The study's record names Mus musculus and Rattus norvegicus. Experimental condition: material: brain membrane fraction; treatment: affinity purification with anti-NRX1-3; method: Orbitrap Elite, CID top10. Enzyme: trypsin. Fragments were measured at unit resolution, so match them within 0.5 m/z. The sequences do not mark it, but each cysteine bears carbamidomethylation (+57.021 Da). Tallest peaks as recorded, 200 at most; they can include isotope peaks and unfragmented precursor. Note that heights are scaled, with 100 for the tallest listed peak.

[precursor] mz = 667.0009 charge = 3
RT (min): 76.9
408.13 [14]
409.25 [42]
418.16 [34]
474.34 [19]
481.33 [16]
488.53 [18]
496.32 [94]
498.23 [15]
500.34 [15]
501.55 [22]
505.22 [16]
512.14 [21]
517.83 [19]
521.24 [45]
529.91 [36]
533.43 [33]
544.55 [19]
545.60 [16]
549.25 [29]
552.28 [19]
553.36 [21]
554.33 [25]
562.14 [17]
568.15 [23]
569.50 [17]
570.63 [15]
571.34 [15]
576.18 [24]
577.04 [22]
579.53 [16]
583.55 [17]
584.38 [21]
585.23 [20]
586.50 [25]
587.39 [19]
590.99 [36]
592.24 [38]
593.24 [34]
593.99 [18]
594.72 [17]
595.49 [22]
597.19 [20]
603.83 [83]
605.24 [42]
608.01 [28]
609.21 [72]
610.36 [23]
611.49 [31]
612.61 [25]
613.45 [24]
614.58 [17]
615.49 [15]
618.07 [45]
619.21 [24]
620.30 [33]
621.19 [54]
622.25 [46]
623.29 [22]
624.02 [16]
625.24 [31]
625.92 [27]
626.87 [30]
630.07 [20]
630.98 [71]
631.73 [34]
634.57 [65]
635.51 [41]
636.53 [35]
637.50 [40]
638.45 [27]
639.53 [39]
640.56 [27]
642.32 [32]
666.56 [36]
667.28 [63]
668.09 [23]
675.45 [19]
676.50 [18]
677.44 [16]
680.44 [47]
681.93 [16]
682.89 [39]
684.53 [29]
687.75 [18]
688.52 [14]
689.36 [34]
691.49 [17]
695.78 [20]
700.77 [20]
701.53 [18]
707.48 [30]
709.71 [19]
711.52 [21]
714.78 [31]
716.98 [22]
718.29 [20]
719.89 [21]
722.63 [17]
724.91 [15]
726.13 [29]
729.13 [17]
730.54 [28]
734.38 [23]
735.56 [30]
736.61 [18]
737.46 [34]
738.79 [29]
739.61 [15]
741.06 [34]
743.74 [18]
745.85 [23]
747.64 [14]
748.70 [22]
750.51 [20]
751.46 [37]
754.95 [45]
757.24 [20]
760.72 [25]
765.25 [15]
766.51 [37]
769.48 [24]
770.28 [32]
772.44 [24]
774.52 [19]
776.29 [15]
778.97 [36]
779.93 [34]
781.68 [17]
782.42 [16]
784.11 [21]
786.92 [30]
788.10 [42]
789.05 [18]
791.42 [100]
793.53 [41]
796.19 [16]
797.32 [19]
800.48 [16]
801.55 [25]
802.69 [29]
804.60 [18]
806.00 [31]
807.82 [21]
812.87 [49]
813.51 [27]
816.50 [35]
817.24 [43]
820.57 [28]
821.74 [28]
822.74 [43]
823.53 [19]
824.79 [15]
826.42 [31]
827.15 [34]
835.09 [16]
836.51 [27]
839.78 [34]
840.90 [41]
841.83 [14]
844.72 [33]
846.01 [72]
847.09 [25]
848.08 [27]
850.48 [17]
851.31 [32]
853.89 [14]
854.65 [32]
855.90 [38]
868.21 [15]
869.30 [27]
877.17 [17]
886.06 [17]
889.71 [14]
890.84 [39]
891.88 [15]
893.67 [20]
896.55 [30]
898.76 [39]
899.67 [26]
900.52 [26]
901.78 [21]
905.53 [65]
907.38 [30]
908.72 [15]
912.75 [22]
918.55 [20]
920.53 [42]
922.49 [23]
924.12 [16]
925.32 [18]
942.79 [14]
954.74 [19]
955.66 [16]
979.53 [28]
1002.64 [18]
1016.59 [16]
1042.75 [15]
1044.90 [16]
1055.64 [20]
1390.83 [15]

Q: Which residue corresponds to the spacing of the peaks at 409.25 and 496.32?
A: Here the gap is 87.07, a match for serine (S) with its residue mass of 87.03.

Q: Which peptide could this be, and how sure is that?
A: [+42.0106]-M[+15.9949]DLMSALSLGELALSFSR
Posterior probability: 95%
Not ruled out: [+42.0106]-MDLM[+15.9949]SALSLGELALSFSR [5%]
The fragments leave the site open.

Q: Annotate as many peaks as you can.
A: 409.25 = y3; 418.16 = b3; 496.32 = y4; 549.25 = b4; 603.83 = b11++; 680.44 = y6; 726.13 = y14++; 791.42 = y15++; 793.53 = y7; 796.19 = b15++; 848.08 = y16++; 905.53 = y17++; 907.38 = b8; 922.49 = y8; 979.53 = y9

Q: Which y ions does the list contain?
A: y3, y4, y6, y7, y8, y9, y14, y15, y16 and y17.